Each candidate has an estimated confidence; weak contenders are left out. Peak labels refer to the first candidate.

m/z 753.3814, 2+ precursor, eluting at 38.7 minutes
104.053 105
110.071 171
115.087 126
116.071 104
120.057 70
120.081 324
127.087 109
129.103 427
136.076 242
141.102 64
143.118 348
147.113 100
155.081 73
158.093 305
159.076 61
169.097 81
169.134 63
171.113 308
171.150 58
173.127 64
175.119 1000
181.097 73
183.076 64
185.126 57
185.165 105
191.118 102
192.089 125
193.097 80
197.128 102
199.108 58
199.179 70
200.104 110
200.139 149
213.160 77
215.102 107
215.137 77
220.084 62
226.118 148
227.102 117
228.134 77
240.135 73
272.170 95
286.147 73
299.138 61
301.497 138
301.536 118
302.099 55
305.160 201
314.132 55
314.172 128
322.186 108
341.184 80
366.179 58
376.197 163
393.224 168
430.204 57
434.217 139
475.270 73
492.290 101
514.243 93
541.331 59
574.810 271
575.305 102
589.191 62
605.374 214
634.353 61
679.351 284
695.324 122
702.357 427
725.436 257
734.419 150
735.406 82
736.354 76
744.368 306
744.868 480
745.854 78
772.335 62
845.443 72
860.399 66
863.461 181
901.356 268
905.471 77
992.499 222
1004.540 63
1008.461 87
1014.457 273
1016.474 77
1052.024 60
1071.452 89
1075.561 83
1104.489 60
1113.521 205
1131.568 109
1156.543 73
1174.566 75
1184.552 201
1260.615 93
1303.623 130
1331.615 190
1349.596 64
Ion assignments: 175.119 is y1, 322.186 is y2, 393.224 is y3, 492.290 is y4, 605.374 is y5, 734.419 is y6, 863.461 is y7, 992.499 is y8, 574.810 is y9++, 514.243 is b4, 772.335 is b6, 901.356 is b7, 1014.457 is b8, 1113.521 is b9, 1184.552 is b10, 1331.615 is b11, 158.093 is y1-NH3, 305.160 is y2-NH3, 376.197 is y3-NH3, 475.270 is y4-NH3, 845.443 is y7-H2O, 1131.568 is y9-NH3, 1260.615 is y10-NH3, 679.351 is y11-NH3++, 1303.623 is a11, 744.368 is prec-H2O++, 744.868 is prec-NH3++, 143.118 is VA-CO internal, 171.113 is VA internal, 185.165 is IV-CO internal, 199.108 is PE-CO internal, 213.160 is IV internal, 227.102 is PE internal, 104.053 is immonium M, 120.081 is immonium F
Assignment: MPEREEEIVAFR
Conf.: probable, 90%
Chemical formula: C65H104N18O21S | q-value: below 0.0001 | Residues the ladder does not order: M1-E3

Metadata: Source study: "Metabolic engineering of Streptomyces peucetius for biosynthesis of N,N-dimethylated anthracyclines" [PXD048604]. Taxon: Streptomyces peucetius subsp. caesius. Peptides were produced with trypsin as the protease. Spectra were recorded on Q Exactive HF using HCD fragmentation.